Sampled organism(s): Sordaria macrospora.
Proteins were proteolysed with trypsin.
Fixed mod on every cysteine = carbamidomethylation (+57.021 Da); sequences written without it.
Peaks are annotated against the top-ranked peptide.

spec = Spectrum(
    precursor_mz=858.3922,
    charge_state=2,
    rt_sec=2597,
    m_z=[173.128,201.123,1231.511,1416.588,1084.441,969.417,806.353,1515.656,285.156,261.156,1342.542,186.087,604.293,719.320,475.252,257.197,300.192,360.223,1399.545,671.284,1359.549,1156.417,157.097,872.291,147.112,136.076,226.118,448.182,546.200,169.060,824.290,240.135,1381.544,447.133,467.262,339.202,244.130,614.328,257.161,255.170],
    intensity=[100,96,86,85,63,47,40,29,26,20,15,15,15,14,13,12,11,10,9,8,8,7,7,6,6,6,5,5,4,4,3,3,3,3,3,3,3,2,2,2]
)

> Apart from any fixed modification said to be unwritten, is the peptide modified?
Modifications to report: none.

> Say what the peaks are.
{"y1 +K": 147.11, "y2 +N": 261.16, "y3 +V": 360.22, "y4 +D": 475.25, "y5 +E": 604.29, "y6 +D": 719.32, "y7 +S": 806.35, "y8 +Y": 969.42, "y9 +D": 1084.44, "y10 +F": 1231.51, "y12 +GQ": 1416.59, "y13 +V": 1515.66, "b2 +TV": 201.12, "b3 +V": 300.19, "y2-NH3": 244.13, "y11-NH3": 1342.54, "y11-H2O++": 671.28, "b4-H2O": 339.20, "b5-H2O": 467.26, "b6-H2O": 614.33, "a2": 173.13, "int. VG": 157.10, "int. GQ": 186.09, "int. VGQ": 285.16, "int. SDED": 447.13, "int. GQFD": 448.18, "imm(Y)": 136.08}

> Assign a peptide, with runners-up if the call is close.
TVVGQFDYSDEDVNK (almost certain)

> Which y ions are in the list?
y1, y2, y3, y4, y5, y6, y7, y8, y9, y10, y12 and y13.

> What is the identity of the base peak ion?
At m/z 173.128: a2, corresponding to the first 2 residues (TV), charge 1+, minus CO.

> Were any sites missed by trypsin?
Missed sites: 0.